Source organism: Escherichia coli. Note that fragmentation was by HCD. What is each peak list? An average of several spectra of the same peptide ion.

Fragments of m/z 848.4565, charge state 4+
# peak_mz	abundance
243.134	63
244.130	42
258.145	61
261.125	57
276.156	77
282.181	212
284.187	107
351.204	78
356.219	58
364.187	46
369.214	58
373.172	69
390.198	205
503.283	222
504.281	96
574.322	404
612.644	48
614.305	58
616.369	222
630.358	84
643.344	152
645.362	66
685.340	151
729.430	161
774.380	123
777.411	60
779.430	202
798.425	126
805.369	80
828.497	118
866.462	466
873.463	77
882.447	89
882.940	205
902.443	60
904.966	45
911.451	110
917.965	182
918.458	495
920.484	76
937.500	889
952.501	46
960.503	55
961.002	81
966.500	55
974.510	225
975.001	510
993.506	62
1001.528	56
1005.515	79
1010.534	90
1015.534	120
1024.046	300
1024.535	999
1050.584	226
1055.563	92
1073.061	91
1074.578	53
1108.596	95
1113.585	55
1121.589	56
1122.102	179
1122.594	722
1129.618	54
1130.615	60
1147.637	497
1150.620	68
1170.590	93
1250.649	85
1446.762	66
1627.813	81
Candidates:
1) LIEEEALKEN[Deamidated]TQEVHAIVPVPIASYLLNEK [near certain]
Chemical formula: C153H248N36O50; Theoretical neutral mass: 3389.7970 Da; Cleavages seen: 21 of 29; Species: Escherichia coli; Stretches of unproven order: L1-E3, K8-E9, T11-V14, E29-K30
Fragment assignments: int(IE) at 243.13 | y2-18 at 258.15 | y2 at 276.16 | int(PIA) at 282.18 | b3 at 356.22 | int(SYL) at 364.19 | int(PIAS) at 369.21 | y3-17 at 373.17 | y3 at 390.20 | y4 at 503.28 | int(YLLN) at 504.28 | y10(2+) at 574.32 | b16(3+) at 612.64 | b5 at 614.31 | y5 at 616.37 | int(PIASYL) at 645.36 | b6 at 685.34 | y6 at 779.43 | b7 at 798.43 | y7 at 866.46 | b15(2+) at 882.94 | b16(2+) at 918.46 | y8 at 937.50 | b17(2+) at 975.00 | b18-18(2+) at 1015.53 | b18(2+) at 1024.54 | y9 at 1050.58 | b9 at 1055.56 | b19(2+) at 1073.06 | b20-18(2+) at 1113.59 | b20(2+) at 1122.59 | y10-18 at 1129.62 | y10-17 at 1130.62 | y10 at 1147.64 | b10 at 1170.59 | b14 at 1627.81